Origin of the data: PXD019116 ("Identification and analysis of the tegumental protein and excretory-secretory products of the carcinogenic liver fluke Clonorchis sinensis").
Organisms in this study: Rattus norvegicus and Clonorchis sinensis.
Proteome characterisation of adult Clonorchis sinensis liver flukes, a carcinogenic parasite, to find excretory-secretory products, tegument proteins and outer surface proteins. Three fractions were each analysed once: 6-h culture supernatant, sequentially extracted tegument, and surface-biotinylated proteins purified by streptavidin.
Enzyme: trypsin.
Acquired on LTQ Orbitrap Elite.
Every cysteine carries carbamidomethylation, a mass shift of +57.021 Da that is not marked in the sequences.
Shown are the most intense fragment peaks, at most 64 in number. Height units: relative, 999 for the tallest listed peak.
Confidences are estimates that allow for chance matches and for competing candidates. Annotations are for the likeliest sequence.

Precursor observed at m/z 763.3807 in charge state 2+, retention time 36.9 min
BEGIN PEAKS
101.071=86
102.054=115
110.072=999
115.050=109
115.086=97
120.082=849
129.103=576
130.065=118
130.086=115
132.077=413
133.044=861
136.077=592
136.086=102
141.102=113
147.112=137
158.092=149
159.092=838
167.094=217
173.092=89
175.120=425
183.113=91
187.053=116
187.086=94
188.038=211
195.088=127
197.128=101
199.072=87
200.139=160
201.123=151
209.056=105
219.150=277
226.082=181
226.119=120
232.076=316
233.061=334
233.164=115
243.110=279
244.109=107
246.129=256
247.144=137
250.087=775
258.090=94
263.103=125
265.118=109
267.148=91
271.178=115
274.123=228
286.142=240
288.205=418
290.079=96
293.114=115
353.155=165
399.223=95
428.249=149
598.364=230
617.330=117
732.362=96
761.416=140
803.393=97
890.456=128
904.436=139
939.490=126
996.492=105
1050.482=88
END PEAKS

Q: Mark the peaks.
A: 250.087 (y2 +CA) | 200.139 (b2 +AK) | 428.249 (b4 +LD) | 598.364 (b6 +GL) | 761.416 (b7 +Y) | 890.456 (b8 +E) | 1050.482 (b9 +C) | 232.076 (y2-18) | 183.113 (b2-17) | 102.054 (immonium E) | 133.044 (immonium C(cam)) | 136.077 (immonium Y)

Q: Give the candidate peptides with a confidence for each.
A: AKLDGLYECILCA [very high, 99%]